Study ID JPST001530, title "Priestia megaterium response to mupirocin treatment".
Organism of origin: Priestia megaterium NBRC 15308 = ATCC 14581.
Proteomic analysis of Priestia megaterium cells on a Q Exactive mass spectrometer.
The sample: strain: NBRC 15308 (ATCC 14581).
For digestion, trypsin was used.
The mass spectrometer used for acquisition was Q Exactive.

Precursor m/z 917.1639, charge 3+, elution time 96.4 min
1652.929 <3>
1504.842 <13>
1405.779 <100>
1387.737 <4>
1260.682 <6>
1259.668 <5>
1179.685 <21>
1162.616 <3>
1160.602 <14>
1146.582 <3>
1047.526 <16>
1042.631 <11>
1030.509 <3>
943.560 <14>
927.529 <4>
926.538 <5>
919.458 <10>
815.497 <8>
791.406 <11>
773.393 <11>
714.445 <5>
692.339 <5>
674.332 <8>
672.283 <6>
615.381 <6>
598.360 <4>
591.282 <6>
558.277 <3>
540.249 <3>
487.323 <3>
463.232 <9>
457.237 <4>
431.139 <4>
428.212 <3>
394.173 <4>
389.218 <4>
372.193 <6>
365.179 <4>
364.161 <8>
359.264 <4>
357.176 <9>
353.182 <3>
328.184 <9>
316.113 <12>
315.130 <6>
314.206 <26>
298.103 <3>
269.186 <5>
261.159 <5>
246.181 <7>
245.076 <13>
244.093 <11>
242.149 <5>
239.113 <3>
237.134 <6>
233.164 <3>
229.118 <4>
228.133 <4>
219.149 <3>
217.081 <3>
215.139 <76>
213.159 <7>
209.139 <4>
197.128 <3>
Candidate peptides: {"TIVIDEADQLFVPEHVQTVQQIVK": "very strong"}
PTMs: none; Protein: DEAD/DEAH box helicase family protein (BG04_2634, A0A0B6AKU8); Residues: 146-169; Taxon: Priestia megaterium
Annotation:
1652.929 <3> (?)
1504.842 <13> (y(13))
1405.779 <100> (y(12))
1387.737 <4> (?)
1260.682 <6> (?)
1259.668 <5> (y(22)-NH3(2+))
1179.685 <21> (y(10))
1162.616 <3> (?)
1160.602 <14> (?)
1146.582 <3> (?)
1047.526 <16> (?)
1042.631 <11> (y(9))
1030.509 <3> (?)
943.560 <14> (y(8))
927.529 <4> (?)
926.538 <5> (?)
919.458 <10> (?)
815.497 <8> (y(7))
791.406 <11> (?)
773.393 <11> (?)
714.445 <5> (y(6))
692.339 <5> (int PEHVQT)
674.332 <8> (?)
672.283 <6> (?)
615.381 <6> (y(5))
598.360 <4> (y(5)-NH3)
591.282 <6> (?)
558.277 <3> (?)
540.249 <3> (?)
487.323 <3> (y(4))
463.232 <9> (int VPEH)
457.237 <4> (int QTVQ)
431.139 <4> (int DEAD)
428.212 <3> (int ADQL)
394.173 <4> (?)
389.218 <4> (int QLF)
372.193 <6> (?)
365.179 <4> (?)
364.161 <8> (int PEH)
359.264 <4> (y(3))
357.176 <9> (int DQL)
353.182 <3> (?)
328.184 <9> (int VID)
316.113 <12> (int DEA)
315.130 <6> (int ADQ)
314.206 <26> (b(3))
298.103 <3> (int DEA-H2O)
269.186 <5> (?)
261.159 <5> (int LF)
246.181 <7> (y(2))
245.076 <13> (int DE)
244.093 <11> (int DQ)
242.149 <5> (int QL)
239.113 <3> (?)
237.134 <6> (int HV)
233.164 <3> (int LF-CO)
229.118 <4> (int ID)
228.133 <4> (int VQ)
219.149 <3> (?)
217.081 <3> (int DE-CO)
215.139 <76> (b(2))
213.159 <7> (int IV)
209.139 <4> (int HV-CO)
197.128 <3> (b(2)-H2O)